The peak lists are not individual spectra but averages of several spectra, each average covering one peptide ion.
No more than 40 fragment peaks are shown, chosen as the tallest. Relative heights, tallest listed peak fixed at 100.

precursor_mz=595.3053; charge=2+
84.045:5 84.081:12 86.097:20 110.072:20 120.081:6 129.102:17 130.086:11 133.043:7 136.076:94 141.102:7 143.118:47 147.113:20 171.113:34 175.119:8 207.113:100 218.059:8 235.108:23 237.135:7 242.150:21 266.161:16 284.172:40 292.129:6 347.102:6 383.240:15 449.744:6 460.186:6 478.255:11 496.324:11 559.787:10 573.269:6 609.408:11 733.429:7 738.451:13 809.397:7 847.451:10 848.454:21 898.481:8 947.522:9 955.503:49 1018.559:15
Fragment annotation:
| m/z | ion |
|---|---|
| 84.045 | Imm-E-18 |
| 84.081 | Imm-K-17 |
| 86.097 | Imm-L/I |
| 110.072 | Imm-H |
| 129.102 | y1-18 |
| 130.086 | y1-17 |
| 133.043 | Imm-C(cam) |
| 136.076 | Imm-Y |
| 147.113 | y1 |
| 207.113 | a2 |
| 218.059 | int GC[+57.0215] |
| 235.108 | b2 |
| 237.135 | int VH |
| 266.161 | y2-18 |
| 284.172 | y2 |
| 292.129 | b3 |
| 347.102 | int GC[+57.0215]E |
| 383.240 | y3 |
| 449.744 | y7^2 |
| 460.186 | int GC[+57.0215]EL |
| 478.255 | y8^2 |
| 496.324 | y4 |
| 559.787 | y9^2 |
| 609.408 | y5 |
| 738.451 | y6 |
| 898.481 | y7 |
| 955.503 | y8 |
Proposed sequence: AYGC[+57.0215]ELLVHK, probability 99%
Elemental formula: C53H84N14O15S; Share of listed intensity explained: 74%; Bonds covered: 9 of 9; From protein: Sulfate adenylyltransferase subunit 2 (cysD, P21156); Location: 82-91; Species: Escherichia coli; Residues the ladder does not order: none

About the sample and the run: Sample: Escherichia coli. Tandem mass spectra were obtained by HCD.